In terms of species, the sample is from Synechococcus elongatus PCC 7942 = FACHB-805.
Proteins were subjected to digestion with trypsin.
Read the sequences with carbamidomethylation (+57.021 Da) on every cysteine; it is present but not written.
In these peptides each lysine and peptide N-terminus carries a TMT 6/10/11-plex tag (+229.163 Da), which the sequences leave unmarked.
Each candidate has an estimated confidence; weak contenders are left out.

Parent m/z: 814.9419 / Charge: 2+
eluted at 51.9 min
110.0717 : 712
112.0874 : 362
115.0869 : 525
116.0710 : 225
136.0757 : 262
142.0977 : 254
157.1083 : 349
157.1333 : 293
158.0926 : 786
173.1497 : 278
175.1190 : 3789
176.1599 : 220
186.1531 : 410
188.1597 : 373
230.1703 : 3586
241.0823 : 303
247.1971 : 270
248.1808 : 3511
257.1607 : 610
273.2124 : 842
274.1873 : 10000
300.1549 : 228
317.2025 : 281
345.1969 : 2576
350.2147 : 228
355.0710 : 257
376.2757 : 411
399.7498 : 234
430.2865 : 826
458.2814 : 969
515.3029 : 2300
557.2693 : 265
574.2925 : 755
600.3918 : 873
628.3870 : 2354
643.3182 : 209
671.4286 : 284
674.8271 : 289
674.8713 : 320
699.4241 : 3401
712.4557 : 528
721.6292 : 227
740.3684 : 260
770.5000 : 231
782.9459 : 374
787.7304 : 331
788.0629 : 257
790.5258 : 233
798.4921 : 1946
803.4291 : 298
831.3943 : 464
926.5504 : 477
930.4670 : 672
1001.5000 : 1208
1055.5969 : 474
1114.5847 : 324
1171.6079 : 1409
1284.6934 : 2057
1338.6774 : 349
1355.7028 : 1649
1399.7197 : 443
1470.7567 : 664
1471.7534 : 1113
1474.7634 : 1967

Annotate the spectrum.
y1 +R = 175.12; y2 +V = 274.19; y5 +NAD = 574.29; y7 +QE = 831.39; y8 +V = 930.47; y9 +A = 1001.50; y10 +I = 1114.58; y11 +G = 1171.61; y12 +L = 1284.69; b1 +D = 345.20; b2 +L = 458.28; b3 +G = 515.30; b4 +I = 628.39; b5 +A = 699.42; b6 +V = 798.49; b7 +Q = 926.55; b8 +E = 1055.60; b11 +NAD = 1355.70; y1-H2O = 157.11; y1-NH3 = 158.09; y2-NH3 = 257.16; y5-NH3 = 557.27; b11-NH3 = 1338.68; a1 = 317.20; a2 = 430.29; a4 = 600.39; a5 = 671.43; a6 = 770.50; R-NH3 immonium = 112.09; cleaved tag = 230.17

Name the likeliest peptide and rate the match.
* DLGIAVQENADVR, 99%

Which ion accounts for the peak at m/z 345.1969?
m/z 345.1969 represents b1, namely the first residue (D), charge 1+.

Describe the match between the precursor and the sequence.
Taking 814.9439 as the calculated m/z, the error equals -2.4 ppm.

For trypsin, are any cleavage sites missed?
Count: 0.

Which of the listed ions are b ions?
b1, b2, b3, b4, b5, b6, b7, b8 and b11.